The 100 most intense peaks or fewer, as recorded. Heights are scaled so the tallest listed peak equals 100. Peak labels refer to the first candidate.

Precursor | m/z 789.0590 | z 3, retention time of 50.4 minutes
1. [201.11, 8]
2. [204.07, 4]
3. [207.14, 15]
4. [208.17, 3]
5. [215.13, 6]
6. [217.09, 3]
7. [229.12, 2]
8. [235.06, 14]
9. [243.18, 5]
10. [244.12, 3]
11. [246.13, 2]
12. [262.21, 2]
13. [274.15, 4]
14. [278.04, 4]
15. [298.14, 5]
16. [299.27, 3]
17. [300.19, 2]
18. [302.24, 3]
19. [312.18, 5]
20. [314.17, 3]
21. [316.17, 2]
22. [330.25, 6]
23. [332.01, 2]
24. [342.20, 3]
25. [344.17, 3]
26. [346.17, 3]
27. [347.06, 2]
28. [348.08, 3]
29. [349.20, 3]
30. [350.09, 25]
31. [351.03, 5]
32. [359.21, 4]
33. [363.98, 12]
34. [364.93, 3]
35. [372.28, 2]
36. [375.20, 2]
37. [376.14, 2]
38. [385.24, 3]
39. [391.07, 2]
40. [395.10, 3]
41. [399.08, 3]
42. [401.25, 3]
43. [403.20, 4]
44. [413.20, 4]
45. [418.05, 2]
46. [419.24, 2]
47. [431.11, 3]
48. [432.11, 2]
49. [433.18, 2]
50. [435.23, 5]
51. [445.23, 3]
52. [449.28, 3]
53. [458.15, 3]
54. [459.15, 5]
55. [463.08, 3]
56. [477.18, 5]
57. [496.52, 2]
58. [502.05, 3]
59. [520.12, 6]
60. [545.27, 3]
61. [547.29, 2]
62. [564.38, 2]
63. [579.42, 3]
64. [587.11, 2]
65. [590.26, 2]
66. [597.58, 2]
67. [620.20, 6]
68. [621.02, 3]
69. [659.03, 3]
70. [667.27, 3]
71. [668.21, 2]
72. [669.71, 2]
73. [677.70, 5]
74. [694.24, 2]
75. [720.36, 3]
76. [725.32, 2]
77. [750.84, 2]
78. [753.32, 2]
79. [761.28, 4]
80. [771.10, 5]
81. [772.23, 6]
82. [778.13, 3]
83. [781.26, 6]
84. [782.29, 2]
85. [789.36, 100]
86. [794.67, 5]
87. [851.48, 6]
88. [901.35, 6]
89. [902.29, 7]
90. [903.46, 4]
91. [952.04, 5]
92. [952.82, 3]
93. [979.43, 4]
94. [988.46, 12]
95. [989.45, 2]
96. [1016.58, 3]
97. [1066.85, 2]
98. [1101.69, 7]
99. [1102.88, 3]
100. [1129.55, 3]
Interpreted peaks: 204.07: y2 +GK, 363.98: y3 +C(cam), 520.12: y5 +GV, 667.27: y6 +F, 781.26: y7 +N, 979.43: y8 +K(but), 620.20: y10^2 +PY, 750.84: y12^2 +FN, 901.35: y15^2 +TLS, 1101.69: y19^2, 235.06: b2 +YA, 350.09: b3 +D, 332.01: b3-18, 207.14: a2, 351.03: b3 isotope, 364.93: y3 isotope, 782.29: y7 isotope
Sequence: YADITTLSFNPYK(but)NFGVC(cam)GK, fair, 80%; alternatively something unlisted, speculative, 20%
Observed mass: 2364.155 Da

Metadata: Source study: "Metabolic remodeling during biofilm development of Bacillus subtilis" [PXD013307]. Organism: Bacillus subtilis subsp. subtilis NCIB 3610 = ATCC 6051 = DSM 10. The sample: strain: NCIB 3610; material: pellicle biofilm cells; time: 32 h. Cleaved with trypsin. For these spectra the fragmentation method was HCD. Fragments were measured at unit resolution, so match them within 0.5 m/z.